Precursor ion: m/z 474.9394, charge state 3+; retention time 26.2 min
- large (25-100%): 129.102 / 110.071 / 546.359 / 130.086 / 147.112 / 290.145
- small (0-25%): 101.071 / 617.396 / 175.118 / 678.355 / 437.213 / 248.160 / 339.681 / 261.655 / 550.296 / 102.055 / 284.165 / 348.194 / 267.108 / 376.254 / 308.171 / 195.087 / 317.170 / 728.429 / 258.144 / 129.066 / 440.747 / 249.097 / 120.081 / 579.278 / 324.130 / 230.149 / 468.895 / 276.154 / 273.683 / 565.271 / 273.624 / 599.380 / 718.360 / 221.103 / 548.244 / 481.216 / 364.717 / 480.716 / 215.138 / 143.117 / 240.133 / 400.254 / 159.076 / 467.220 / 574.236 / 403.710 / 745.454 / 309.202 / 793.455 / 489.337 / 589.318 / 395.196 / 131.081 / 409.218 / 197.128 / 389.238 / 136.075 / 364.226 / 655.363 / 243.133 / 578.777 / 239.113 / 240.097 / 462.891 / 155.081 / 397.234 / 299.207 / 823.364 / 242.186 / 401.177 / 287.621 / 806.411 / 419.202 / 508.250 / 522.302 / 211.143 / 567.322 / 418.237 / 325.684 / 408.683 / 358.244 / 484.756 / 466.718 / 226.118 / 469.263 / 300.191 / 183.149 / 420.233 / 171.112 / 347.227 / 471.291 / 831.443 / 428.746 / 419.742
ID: LGHELQQAGLKTK (99%)
Source protein: Nuclear mitotic apparatus protein 1 (NUMA1, Q14980); Protein's organism: Homo sapiens; Observed mass: 1421.796 Da; Residues the ladder does not order: none
Annotated peaks:
129.102: y1-H2O
110.071: immonium H
546.359: y5
130.086: y1-NH3
147.112: y1
101.071: immonium Q
617.396: y6
678.355: b6
437.213: b4
248.160: y2
339.681: b6++
550.296: b5
102.055: immonium E
376.254: y3
308.171: b3
195.087: GH internal
728.429: y7-NH3
129.066: AG internal
324.130: GHE internal
230.149: y2-H2O
273.683: y5++
599.380: y6-H2O
364.717: y7-NH3++
215.138: EL-CO internal
143.117: a2
400.254: GLKT internal
403.710: b7++
745.454: y7
309.202: y6++
489.337: y4
395.196: b7-NH3++
409.218: a4
364.226: y7-H2O++
655.363: y12++
243.133: EL internal
299.207: GLK internal
242.186: LK internal
806.411: b7
419.202: b4-H2O
508.250: HELQ internal
522.302: a5
418.237: y11+++
358.244: y3-H2O
469.263: precursor-NH3+++
171.112: b2
428.746: y8-NH3++
Further peaks fit a co-eluting peptide: EHTSHLEAELEK/3 at m/z 474.90, with b2 267.108, y2 276.154, y3 389.238, y5 589.318, y6 718.360, y7 831.443

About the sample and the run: Source species: Homo sapiens. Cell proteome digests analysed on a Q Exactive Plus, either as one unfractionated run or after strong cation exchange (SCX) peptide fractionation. Conditions of this sample: method: strong cation exchange fractionation; extract: strong cation exchange peptide fraction; fraction: SCX fraction X. Proteolysis: trypsin. Dissociation method: HCD.